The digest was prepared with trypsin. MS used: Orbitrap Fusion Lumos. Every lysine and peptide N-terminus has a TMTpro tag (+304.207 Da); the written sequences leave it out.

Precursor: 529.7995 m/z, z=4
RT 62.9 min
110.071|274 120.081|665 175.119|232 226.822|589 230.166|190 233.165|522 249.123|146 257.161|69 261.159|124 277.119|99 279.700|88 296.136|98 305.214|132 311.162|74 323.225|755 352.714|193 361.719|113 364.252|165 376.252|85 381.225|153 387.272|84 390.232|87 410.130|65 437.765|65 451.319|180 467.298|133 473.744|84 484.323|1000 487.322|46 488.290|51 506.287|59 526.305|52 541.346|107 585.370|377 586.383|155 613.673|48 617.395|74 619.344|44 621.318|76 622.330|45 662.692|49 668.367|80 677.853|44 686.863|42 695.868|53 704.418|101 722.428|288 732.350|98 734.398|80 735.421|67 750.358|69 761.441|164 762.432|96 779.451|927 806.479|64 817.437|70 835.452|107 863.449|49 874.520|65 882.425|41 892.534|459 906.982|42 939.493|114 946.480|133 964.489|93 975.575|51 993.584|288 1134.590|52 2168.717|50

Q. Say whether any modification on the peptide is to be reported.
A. Nope.

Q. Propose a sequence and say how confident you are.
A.
1) IFEDNSLTIGHTPLVR - 0.99

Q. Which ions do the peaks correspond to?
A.
110.07  Imm-H
120.08  Imm-F
175.12  y1
249.12  FE-CO internal
257.16  y2-NH3
277.12  FE internal
296.14  GHT internal
305.21  cleaved tag
352.71  y6-H2O(2+)
361.72  y6(2+)
381.23  y7-H2O(2+)
387.27  y3
390.23  y7(2+)
437.77  y8-H2O(2+)
467.30  y4-NH3
484.32  y4
488.29  y9-H2O(2+)
585.37  y5
704.42  y6-H2O
722.43  y6
761.44  y7-H2O
762.43  y7-NH3
779.45  y7
874.52  y8-H2O
892.53  y8
975.58  y9-H2O
993.58  y9

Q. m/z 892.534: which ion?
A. Identity of m/z 892.534: y8 - the last 8 residues (IGHTPLVR), charge 1+.

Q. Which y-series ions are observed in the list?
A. y1, y3, y4, y5, y6, y7, y8 and y9.